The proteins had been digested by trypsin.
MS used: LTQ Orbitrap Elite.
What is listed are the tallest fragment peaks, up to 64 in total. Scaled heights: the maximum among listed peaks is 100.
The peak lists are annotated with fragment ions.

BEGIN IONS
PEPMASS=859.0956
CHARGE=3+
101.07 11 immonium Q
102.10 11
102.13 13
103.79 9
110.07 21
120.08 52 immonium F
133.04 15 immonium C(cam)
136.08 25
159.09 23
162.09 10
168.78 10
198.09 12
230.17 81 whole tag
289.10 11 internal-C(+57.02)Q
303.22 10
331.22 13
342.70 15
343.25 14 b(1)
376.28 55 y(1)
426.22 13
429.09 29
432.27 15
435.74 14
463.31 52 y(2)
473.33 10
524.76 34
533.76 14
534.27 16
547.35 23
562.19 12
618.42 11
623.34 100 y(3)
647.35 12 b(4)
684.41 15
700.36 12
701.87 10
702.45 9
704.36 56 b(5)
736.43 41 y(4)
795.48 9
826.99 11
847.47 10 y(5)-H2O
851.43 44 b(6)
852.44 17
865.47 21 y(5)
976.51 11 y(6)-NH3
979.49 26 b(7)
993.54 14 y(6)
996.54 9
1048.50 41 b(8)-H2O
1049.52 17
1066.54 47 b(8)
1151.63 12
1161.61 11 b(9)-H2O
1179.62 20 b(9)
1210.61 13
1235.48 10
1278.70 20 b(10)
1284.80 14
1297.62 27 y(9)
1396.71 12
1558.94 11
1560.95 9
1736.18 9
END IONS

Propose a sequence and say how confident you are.
(+229.16)-LC(+57.02)GSGFQSIVSGC(+57.02)QEIC(+57.02)SK(+229.16) - firm

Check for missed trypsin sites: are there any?
No missed sites.

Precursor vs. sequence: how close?
+0.1 ppm, based on a calculated m/z of 859.0955.